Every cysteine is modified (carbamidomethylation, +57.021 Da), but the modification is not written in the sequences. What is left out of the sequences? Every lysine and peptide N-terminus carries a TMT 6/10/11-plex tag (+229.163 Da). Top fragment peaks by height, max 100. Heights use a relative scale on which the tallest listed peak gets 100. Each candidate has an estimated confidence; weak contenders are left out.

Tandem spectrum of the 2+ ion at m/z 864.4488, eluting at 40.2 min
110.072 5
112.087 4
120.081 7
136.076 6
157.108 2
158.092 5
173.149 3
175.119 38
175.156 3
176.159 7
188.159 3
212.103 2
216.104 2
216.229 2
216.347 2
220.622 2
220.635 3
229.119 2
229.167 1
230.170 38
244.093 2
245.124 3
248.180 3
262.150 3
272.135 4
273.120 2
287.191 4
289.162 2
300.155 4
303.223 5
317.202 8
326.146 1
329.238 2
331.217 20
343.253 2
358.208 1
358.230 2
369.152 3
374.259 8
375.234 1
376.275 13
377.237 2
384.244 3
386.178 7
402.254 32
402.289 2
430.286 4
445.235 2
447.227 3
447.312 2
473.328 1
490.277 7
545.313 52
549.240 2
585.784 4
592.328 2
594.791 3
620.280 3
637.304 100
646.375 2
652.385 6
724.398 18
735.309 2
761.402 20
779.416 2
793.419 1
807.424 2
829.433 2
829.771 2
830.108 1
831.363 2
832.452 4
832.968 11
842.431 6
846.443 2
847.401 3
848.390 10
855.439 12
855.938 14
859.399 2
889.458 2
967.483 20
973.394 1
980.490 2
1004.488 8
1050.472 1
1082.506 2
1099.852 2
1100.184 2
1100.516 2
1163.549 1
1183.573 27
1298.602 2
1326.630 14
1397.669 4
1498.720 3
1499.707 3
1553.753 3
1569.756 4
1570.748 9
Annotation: 175.119 = y1+, 230.170 = tag ion, 402.254 = b2+, 761.402 = b5+, 967.483 = y9+, 331.217 = b1+, 724.398 = y6+, 855.938 = prec-H2O++ isotope, 1326.630 = y12+, 855.439 = prec-H2O++, 1004.488 = b8+, 374.259 = a2+, 120.081 = imm F, 158.092 = y1-NH3+, 303.223 = a1+, 1397.669 = y13+, 112.087 = imm R-NH3, 384.244 = b2-H2O+, 245.124 = y2-NH3+, 1553.753 = b13+, 262.150 = y2+, 1082.506 = y10+, 646.375 = b4+, 157.108 = y1-H2O+, 244.093 = int. DGA, 889.458 = b7+, 375.234 = y3+, 358.208 = y3-NH3+
Peptide call: TAPFDGADTTFLSR (0.99)
Mods: only the fixed ones
Mass error: +5.9 ppm
Share of listed intensity explained: 42%
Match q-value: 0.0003

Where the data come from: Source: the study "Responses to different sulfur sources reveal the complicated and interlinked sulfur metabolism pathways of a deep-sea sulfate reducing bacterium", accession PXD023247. The sample comes from Oceanidesulfovibrio marinus. Sample conditions: run type: fraction series; strain: CS1; material: cells. Proteolysis: trypsin. Instrument: Q Exactive Plus (fragmentation by HCD).